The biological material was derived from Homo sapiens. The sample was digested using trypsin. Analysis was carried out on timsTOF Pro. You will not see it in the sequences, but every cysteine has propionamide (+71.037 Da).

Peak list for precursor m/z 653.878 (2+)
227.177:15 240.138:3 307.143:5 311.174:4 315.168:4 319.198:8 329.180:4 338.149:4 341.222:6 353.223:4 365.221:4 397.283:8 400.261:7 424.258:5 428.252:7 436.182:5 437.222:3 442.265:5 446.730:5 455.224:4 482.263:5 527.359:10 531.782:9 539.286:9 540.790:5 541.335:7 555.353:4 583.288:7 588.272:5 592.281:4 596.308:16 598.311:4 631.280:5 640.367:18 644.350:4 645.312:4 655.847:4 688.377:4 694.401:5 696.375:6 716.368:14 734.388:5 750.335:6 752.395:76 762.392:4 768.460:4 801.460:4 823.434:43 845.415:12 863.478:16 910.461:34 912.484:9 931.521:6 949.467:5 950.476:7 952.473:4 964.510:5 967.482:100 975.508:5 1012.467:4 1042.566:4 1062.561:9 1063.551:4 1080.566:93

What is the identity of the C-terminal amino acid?
Lysine [K].

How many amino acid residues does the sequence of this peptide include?
Its length is 14 residues.

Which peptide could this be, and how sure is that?
LILGSAVGGGYTAK, 0.99

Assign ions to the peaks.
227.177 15 b2
240.138 3 ?
307.143 5 ?
311.174 4 ?
315.168 4 internal-GSAV
319.198 8 y3
329.180 4 ?
338.149 4 ?
341.222 6 ?
353.223 4 ?
365.221 4 ?
397.283 8 b4
400.261 7 ?
424.258 5 ?
428.252 7 ?
436.182 5 ?
437.222 3 ?
442.265 5 ?
446.730 5 y10-H2O^2
455.224 4 ?
482.263 5 y4
527.359 10 a6
531.782 9 y12-H2O^2
539.286 9 y5
540.790 5 y12^2
541.335 7 ?
555.353 4 b6
583.288 7 ?
588.272 5 ?
592.281 4 ?
596.308 16 y6
598.311 4 ?
631.280 5 ?
640.367 18 ?
644.350 4 ?
645.312 4 ?
655.847 4 ?
688.377 4 ?
694.401 5 ?
696.375 6 ?
716.368 14 ?
734.388 5 y8-H2O
750.335 6 ?
752.395 76 y8
762.392 4 ?
768.460 4 b9
801.460 4 ?
823.434 43 y9
845.415 12 ?
863.478 16 ?
910.461 34 y10
912.484 9 ?
931.521 6 ?
949.467 5 y11-H2O
950.476 7 y11-NH3
952.473 4 ?
964.510 5 ?
967.482 100 y11
975.508 5 ?
1012.467 4 ?
1042.566 4 ?
1062.561 9 y12-H2O
1063.551 4 y12-NH3
1080.566 93 y12